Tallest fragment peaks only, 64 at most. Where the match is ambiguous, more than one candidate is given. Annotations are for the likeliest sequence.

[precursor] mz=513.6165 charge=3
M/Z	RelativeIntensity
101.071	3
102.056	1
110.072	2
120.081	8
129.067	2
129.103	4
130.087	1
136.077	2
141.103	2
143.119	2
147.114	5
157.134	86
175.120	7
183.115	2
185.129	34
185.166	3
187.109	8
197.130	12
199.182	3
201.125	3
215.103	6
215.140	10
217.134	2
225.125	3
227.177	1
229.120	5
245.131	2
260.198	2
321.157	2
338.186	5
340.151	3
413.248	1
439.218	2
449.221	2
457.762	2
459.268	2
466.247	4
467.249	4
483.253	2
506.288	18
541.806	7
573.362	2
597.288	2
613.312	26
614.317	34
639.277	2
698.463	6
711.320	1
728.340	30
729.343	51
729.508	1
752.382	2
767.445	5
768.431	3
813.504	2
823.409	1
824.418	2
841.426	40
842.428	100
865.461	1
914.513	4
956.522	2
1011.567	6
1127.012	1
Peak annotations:
* 506.288 = y8 2+
* 215.140 = a2
* 120.081 = immonium F
* 541.806 = y9 2+
* 1011.567 = y8
* 147.114 = y1
* 767.445 = y6
* 914.513 = y7
* 129.103 = y1-H2O
* 340.151 = b3-H2O
* 225.125 = b2-H2O
* 101.071 = immonium Q
* 110.072 = immonium H
* 260.198 = y2
* 457.762 = y7 2+
* 439.218 = b4-H2O
* 102.056 = a1
* 130.087 = y1-NH3
What it could be:
  EIDVAPFQEHLLK: 90%
Formula: C71H111N17O21
Calculated mass: 1537.8140 Da
Precursor mass error: +8.8 ppm
Matched intensity: 14%
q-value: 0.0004
Source protein: NADH-dependent phenylglyoxylate dehydrogenase subunit epsilon (DEACI_1343, A0A8S0X4C0)
Species: Acididesulfobacillus acetoxydans
Neutral mass: 1537.828 Da
Residues the ladder does not order: E1-V4, Q8-L11
Probable second peptide in the scan: AILDFQYR (2+), giving y1 175.120, b2 185.129, y2 338.186, y3 466.247, y4 613.312, y5 728.340, y6 841.426

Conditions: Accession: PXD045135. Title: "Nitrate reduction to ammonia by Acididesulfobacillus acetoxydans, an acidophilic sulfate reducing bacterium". The sample originates from Acididesulfobacillus acetoxydans. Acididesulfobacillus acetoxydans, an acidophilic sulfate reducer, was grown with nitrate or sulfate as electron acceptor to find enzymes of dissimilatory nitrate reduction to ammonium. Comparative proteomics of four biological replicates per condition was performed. Sample conditions: strain: DSM 29876; material: cells; medium: anoxic basal medium with glycerol and yeast extract; time: mid-exponential phase; treatment: nitrate as electron acceptor (20 mM nitrate). Cleavage enzyme: trypsin. Fragment spectra were generated by HCD and measured on Orbitrap Exploris 480.